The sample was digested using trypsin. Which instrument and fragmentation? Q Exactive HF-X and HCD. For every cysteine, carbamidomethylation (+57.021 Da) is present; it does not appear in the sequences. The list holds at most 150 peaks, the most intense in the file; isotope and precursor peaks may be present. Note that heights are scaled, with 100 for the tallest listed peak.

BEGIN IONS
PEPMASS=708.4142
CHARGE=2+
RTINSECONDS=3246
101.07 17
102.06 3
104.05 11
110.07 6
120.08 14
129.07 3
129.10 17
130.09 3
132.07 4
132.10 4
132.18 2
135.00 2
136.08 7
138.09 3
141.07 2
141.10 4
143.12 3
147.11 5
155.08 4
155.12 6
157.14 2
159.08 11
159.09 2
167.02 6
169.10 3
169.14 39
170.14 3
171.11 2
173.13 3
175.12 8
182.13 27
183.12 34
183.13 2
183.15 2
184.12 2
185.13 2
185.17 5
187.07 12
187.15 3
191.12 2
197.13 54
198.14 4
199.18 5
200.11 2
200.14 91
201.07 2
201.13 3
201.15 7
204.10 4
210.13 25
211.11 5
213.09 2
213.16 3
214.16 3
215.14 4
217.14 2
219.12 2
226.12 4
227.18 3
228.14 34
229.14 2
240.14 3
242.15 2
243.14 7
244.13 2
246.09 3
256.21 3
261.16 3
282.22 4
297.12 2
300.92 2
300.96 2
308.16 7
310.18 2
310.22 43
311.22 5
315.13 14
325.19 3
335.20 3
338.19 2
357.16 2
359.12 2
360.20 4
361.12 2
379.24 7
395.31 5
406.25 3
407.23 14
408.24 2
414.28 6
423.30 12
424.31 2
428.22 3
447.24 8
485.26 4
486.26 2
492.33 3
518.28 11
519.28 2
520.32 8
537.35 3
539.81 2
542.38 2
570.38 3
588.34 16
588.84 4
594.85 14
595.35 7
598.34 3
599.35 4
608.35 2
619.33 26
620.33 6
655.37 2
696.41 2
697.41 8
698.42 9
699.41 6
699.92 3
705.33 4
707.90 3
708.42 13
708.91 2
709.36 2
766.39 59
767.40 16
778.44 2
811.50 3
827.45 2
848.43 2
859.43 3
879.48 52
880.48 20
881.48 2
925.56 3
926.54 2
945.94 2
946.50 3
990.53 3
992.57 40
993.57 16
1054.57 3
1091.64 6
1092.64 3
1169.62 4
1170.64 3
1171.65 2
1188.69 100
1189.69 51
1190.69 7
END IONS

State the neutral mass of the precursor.
The neutral mass is 1414.814 Da, from (m/z − 1.00728) × 2.

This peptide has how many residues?
Number of residues: 14.

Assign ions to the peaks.
175.12: y1
360.20: y4
447.24: y5
518.28: y6
619.33: y7
766.39: y8
879.48: y9
992.57: y10
1091.64: y11
1188.69: y12
594.85: y12^2
228.14: b2
325.19: b3
537.35: b5
210.13: b2-18
211.11: b2-17
308.16: b3-17
406.25: b4-18
407.23: b4-17
520.32: b5-17
101.07: a1
200.14: a2
129.07: int GA
141.07: int AS-18
159.08: int AS
169.14: int VP-28
185.17: int VI-28
197.13: int VP
199.18: int II-28
213.16: int VI
227.18: int II
261.16: int IF
310.22: int PVI
423.30: int PVII
570.38: int PVIIF
120.08: imm F
170.14: int VP-28 isotope
198.14: int VP isotope
201.15: a2 isotope
229.14: b2 isotope
311.22: int PVI isotope
408.24: b4-17 isotope
424.31: int PVII isotope
519.28: y6 isotope
595.35: y12^2 isotope
620.33: y7 isotope
767.40: y8 isotope
880.48: y9 isotope
993.57: y10 isotope
1092.64: y11 isotope
1189.69: y12 isotope
1190.69: y12 2nd isotope

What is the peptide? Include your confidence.
QVPVIIFTASGGAR
Chance of being right: 0.99
Runners-up: none found
Apparently also in the isolation window: MNDENIVLFYR, charge 2, m/z 707.36; its peaks: b2 246.09, y2 338.19, b3 361.12, y3 485.26, y4 598.34, y5 697.41